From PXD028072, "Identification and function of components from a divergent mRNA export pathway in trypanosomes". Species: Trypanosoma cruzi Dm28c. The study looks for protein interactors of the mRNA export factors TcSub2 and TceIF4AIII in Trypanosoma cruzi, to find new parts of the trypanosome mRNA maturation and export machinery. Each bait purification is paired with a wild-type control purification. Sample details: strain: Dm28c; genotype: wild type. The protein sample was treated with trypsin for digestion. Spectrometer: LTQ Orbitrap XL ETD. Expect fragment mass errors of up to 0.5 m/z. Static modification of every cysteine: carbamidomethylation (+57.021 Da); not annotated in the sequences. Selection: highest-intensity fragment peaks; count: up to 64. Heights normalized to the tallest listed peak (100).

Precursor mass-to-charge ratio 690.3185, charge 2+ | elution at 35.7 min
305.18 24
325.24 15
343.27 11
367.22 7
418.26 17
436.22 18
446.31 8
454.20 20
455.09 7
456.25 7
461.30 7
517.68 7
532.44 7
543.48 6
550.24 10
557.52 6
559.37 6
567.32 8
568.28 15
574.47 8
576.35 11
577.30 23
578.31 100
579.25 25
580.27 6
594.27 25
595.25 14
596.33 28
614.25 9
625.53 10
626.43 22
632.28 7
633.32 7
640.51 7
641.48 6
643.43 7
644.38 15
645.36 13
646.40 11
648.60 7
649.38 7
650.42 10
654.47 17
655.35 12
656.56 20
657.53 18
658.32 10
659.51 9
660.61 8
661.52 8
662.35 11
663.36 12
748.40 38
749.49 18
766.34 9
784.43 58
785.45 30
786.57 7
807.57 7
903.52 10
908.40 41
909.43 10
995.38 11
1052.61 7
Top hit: EPTGSCAVCITGK
Confidence: 99%
Next best: nothing close
Error: +0.3 ppm
Explained intensity: 38%
Bond coverage: 8 of 12
Protein match: Adenosine kinase (TCDM_01513, V5B941)
Protein positions: 117-129
Species: Trypanosoma cruzi
Measured neutral mass: 1378.622 Da
Order taken from the database: E1-P2, A7-V8, T11-K13
Marked peaks: 305.18 = y3+ | 367.22 = b4-H2O+ | 418.26 = y4+ | 454.20 = b5-H2O+ | 455.09 = b5-H2O+ isotope | 577.30 = y11++ | 578.31 = y5+ | 579.25 = y5+ isotope | 614.25 = b6-H2O+ | 632.28 = b6+ | 748.40 = y7+ | 749.49 = y7+ isotope | 908.40 = y8+ | 909.43 = y8+ isotope | 995.38 = y9+ | 1052.61 = y10+